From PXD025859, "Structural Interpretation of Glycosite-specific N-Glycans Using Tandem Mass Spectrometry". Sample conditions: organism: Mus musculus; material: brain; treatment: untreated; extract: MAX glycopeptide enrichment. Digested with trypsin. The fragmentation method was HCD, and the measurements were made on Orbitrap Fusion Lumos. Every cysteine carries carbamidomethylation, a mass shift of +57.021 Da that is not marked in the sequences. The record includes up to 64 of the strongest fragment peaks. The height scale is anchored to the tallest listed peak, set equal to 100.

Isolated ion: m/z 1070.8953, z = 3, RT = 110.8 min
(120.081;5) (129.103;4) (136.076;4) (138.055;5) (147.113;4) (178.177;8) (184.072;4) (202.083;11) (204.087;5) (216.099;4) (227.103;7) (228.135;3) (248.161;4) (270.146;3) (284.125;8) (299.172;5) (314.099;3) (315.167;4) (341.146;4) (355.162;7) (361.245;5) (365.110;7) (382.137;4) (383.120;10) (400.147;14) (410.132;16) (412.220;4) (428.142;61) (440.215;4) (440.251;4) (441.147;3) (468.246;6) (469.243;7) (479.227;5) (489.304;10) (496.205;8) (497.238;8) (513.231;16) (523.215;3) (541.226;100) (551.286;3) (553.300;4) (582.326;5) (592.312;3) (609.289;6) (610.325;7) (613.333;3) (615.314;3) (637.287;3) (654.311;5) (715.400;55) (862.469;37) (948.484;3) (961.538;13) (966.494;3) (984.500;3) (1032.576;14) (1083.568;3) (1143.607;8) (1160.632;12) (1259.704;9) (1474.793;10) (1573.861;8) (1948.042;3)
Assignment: (pyro)-QDSNLIGPEGGVLSSTVVSQVQAVFPEGALTK - high
Modifications: cyclisation to pyroglutamate on the N-terminus; Molecular formula: C141H228N36O49; Calculated monoisotopic mass: 3209.6456 Da; Error: +5.8 ppm; Intensity explained: 79%; Bonds covered: 17 of 31; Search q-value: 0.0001; Organism: Mus musculus; Neutral mass: 3209.664 Da
Fragment annotation:
541.23,b5
428.14,b4
715.40,y7
862.47,y8
410.13,b4-H2O
513.23,a5
400.15,a4
1032.58,y10
961.54,y9
1160.63,y11
202.08,int(SN)
489.30,y5
1474.79,y14
1259.70,y12
1143.61,y11-NH3
1573.86,y15
284.13,int(GPE)
227.10,int(PE)
355.16,int(PEGA)
468.25,int(PEGAL)
120.08,imm. F
361.25,y3
654.31,b6
299.17,int(VQA)
216.10,int(SQ)
440.22,int(PEGGV)
248.16,y2
341.15,int(GPEG)
553.30,int(PEGGVL)
129.10,y1-H2O
184.07,int(SN-H2O)
315.17,int(SNL)
147.11,y1
314.10,b3
523.22,b5-H2O
228.14,int(NL)
637.29,b6-NH3
1948.04,y19